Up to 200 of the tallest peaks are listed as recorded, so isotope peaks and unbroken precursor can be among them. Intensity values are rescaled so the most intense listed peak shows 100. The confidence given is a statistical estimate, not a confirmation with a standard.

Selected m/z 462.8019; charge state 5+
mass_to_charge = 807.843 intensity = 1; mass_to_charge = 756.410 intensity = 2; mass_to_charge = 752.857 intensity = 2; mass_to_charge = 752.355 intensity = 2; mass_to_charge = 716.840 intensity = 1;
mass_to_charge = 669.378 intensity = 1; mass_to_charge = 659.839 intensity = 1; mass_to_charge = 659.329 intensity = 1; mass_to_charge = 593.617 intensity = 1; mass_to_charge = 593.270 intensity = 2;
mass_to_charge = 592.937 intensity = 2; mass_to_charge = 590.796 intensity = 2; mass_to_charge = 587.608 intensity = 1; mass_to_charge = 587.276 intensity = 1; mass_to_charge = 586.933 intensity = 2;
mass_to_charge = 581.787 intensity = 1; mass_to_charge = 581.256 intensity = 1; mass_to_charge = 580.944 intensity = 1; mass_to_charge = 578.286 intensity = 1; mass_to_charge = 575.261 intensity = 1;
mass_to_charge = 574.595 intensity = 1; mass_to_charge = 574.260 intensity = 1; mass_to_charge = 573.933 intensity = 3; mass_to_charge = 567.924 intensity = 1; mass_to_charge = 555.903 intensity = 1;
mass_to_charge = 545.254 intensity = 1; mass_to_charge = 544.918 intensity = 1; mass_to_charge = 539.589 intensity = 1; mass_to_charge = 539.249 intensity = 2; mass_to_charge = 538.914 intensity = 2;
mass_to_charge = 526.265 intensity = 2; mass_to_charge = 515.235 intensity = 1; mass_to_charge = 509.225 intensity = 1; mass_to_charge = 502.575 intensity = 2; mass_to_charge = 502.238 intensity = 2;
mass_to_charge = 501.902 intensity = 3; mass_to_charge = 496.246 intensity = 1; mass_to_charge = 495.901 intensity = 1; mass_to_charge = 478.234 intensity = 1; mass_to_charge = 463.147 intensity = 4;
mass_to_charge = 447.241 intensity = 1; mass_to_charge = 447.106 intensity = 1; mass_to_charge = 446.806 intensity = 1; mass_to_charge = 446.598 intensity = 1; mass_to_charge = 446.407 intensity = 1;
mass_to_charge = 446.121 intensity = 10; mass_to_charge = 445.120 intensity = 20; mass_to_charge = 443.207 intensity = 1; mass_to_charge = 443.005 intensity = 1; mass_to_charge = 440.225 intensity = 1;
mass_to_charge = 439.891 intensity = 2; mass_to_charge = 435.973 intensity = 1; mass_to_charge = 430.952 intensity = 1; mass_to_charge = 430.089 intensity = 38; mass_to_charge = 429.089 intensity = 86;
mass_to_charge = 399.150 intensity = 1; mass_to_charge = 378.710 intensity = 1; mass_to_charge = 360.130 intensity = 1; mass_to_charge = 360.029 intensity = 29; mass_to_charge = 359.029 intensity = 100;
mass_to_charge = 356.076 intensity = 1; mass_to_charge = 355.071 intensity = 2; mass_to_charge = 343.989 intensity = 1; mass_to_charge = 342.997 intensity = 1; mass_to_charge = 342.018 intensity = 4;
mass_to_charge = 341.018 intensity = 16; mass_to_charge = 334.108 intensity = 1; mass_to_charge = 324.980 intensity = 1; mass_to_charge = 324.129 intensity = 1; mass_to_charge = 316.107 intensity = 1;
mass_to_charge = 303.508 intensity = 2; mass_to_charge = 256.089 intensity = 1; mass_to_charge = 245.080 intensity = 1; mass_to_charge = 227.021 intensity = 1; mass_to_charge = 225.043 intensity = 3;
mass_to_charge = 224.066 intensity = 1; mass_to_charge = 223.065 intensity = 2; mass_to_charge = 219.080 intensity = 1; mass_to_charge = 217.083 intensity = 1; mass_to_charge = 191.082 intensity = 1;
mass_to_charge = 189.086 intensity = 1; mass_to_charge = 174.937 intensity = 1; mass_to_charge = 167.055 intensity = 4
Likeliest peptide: M(ox)ADEAGSEADHEGTHSTKRGHA
Conf.: 0.90
Runners-up: nothing close
Molecular formula: C90H140N32O38S; Cleavages seen: 13 of 21; Source protein: Fibrinogen alpha chain (FGA, P02671); Protein positions: 603-624; Organism: Homo sapiens
Peak annotations: 191.082 [a2]; 219.080 [b2]; 334.108 [b3]; 378.710 [y7++]; 399.150 [b4-CH4SO]; 439.891 [y12+++]; 440.225 [y12+++ iso1]; 447.241 [y8++]; 478.234 [y13+++]; 501.902 [y14+++]; 502.238 [y14+++ iso1]; 502.575 [y14+++ iso2]; 526.265 [y10++]; 544.918 [y15+++]; 545.254 [y15+++ iso1]; 573.933 [y16+++]; 581.787 [y11-H2O++]; 590.796 [y11++]; 592.937 [y17+++]; 593.270 [y17+++ iso1]; 659.329 [y12++]; 669.378 [y6]; 716.840 [y13++]; 752.355 [y14++]; 752.857 [y14++ iso1]; 756.410 [y7]

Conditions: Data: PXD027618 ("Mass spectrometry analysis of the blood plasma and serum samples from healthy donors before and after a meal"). Sample organism: Homo sapiens. Recorded for this sample: material: blood serum; clinical group: healthy; extract: endogenous peptides (below 10 kDa ultrafiltrate, C18 desalted). These peptides were analyzed without prior protease digestion. Spectra were acquired on Q Exactive HF.